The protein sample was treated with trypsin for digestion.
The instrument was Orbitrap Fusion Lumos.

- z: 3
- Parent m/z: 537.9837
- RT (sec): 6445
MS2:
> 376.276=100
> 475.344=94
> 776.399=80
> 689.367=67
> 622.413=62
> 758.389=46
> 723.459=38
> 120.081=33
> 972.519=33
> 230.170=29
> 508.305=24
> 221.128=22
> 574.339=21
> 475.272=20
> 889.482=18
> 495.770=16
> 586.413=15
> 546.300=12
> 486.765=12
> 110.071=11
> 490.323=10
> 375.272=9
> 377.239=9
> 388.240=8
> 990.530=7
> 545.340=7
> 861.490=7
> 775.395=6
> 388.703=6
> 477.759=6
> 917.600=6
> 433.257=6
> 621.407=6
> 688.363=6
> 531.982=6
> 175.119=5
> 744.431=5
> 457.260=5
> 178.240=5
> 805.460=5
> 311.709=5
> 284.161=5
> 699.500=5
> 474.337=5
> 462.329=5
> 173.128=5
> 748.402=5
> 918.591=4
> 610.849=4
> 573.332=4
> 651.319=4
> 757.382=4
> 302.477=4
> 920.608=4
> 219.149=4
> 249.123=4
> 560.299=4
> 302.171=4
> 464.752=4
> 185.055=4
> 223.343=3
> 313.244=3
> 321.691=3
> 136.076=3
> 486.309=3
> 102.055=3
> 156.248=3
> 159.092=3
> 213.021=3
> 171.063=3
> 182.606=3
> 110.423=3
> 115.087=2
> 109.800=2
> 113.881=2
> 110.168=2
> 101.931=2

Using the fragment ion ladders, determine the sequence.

The neutral mass is 1610.929 Da for the 3+ precursor at m/z 537.9837.

y series | from C-terminus | start H2O + H+ (19.018):
y1 376.276: +357.258 = K(+229.16)
y2 475.344: +99.068 = V
y3 622.413: +147.069 = F
y4 723.459: +101.046 = T
From the end of the y ladder to the whole peptide (MH+): 888.48 = an unresolved gap

The b ladder begins at 1.007 (a proton) and is read from the N-terminus:
b2 388.240: +387.233 = a gap, perhaps A + S, or G + T, after taking off the terminal +229.16
b3 475.272: +87.032 = S
b4 574.339: +99.067 = V
b5 689.367: +115.028 = D
b6 776.399: +87.032 = S
b7 889.482: +113.083 = L/I
b8 990.530: +101.048 = T
From the last b ion up to MH+ less water: 603.40 = an unresolved gap

Together the steps give {387.233}SVDSLTFVK(tmt), with each open stretch written as its mass. Read L as L or I.

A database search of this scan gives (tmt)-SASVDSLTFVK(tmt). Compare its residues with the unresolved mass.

387.233 Da is (tmt)-SA, whose residues add up to 387.232.
Calculated mass 1610.929 Da; observed 1610.929 Da.

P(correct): 99%
Peak assignments: 120.081 imm. F | 221.128 TF-CO internal | 230.170 tag ion | 249.123 TF internal | 284.161 SLT-H2O internal | 302.171 SLT internal | 311.709 y3++ | 376.276 y1 | 388.240 b2 | 457.260 b3-H2O | 475.272 b3 | 475.344 y2 | 531.982 prec-H2O+++ | 574.339 b4 | 622.413 y3 | 689.367 b5 | 723.459 y4 | 748.402 a6 | 758.389 b6-H2O | 776.399 b6 | 861.490 a7 | 889.482 b7 | 972.519 b8-H2O | 990.530 b8